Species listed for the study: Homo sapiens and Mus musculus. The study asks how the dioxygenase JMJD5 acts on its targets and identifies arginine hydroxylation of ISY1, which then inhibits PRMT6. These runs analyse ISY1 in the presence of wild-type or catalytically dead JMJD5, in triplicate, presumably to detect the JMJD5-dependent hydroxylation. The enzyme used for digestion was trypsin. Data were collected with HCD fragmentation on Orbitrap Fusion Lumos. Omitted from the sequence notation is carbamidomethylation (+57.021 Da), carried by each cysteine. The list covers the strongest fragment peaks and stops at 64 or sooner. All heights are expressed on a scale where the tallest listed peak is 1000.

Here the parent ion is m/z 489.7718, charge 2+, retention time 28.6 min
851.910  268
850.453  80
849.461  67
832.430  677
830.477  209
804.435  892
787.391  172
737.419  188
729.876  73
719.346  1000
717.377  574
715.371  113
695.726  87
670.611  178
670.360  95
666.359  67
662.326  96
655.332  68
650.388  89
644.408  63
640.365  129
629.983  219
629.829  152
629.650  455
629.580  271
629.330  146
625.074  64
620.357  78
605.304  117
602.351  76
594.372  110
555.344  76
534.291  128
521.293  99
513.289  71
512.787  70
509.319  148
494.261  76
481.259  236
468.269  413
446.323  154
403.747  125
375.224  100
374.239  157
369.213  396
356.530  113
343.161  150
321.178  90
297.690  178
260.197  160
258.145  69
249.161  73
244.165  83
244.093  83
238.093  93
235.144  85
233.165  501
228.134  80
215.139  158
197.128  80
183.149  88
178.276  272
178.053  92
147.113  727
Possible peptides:
  (+43.01)-ERYLGGIK (long shot)
Neutral mass: 977.529 Da
Fragment annotation:
* 147.113 = y(1)+
* 260.197 = y(2)+
* 374.239 = y(4)+
* 244.165 = y(5)++
* 650.388 = y(6)+
* 403.747 = y(7)++
* 605.304 = b(4)+
* 662.326 = b(5)+
* 719.346 = b(6)+
* 832.430 = b(7)+
* 804.435 = a(7)+
* 481.259 = parent-NH3++
* 228.134 = internal-LGG